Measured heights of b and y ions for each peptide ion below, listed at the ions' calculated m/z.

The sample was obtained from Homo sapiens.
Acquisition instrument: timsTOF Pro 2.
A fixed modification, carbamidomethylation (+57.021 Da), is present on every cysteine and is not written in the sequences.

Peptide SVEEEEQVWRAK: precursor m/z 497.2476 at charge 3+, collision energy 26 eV
374.251 51 y3+
458.754 82 y7++
523.275 59 y8++
560.330 98 y4+
574.235 53 b5+
587.796 100 y9++
652.318 86 y10++
659.399 47 y5+
701.852 58 y11++
787.457 27 y6+
916.500 52 y7+
1045.542 14 y8+

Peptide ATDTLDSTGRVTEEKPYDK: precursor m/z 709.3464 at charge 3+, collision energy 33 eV
288.119 51 b3+
389.167 62 b4+
509.744 84 b10++
522.256 22 y4+
609.802 42 b12++
617.278 41 b6+
650.351 20 y5+
661.341 32 y11++
674.323 34 b13++
704.310 30 b7+
711.865 41 y12++
755.381 44 y13++
802.892 52 b15++
812.894 100 y14++
869.436 35 y15++
919.960 25 y16++
977.474 50 y17++
1009.484 33 y8+
1027.997 23 y18++
1347.639 33 b13+

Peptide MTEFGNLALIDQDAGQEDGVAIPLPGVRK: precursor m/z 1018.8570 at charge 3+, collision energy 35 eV
440.292 73 y8++
509.206 45 b4+
525.345 49 y10++
556.357 52 y5+
566.228 36 b5+
766.493 43 y7+
793.355 27 b7+
864.392 29 b8+
925.492 34 y18++
977.476 39 b9+
1039.547 48 y20++
1090.560 32 b10+
1096.089 29 y21++
1131.608 35 y22++
1273.682 100 y25++
1411.738 30 y27++
1448.673 25 b13+
1535.854 4 y15+

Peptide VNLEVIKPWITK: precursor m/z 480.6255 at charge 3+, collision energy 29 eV
214.119 18 b2+
248.160 17 y2+
327.203 13 b3+
361.245 12 y3+
386.739 3 y6++
443.281 21 y7++
456.245 10 b4+
492.816 10 y8++
547.324 9 y4+
557.337 27 y9++
613.879 29 y10++
644.377 100 y5+
670.900 9 y11++
772.472 53 y6+
885.556 32 y7+
984.624 57 y8+
1113.667 12 y9+

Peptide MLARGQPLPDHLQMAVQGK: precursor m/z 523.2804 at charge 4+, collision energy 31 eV
332.193 50 y3+
431.261 46 y4+
502.298 51 y5+
506.274 54 y9++
529.292 11 b5+
563.787 78 y10++
612.314 100 y11++
633.339 48 y6+
657.350 95 b6+
729.388 57 b13++
754.403 34 b7+
761.397 42 y7+
874.482 54 y8+
1011.540 44 y9+
1079.567 20 b10+
1126.567 24 y10+
1433.757 24 y13+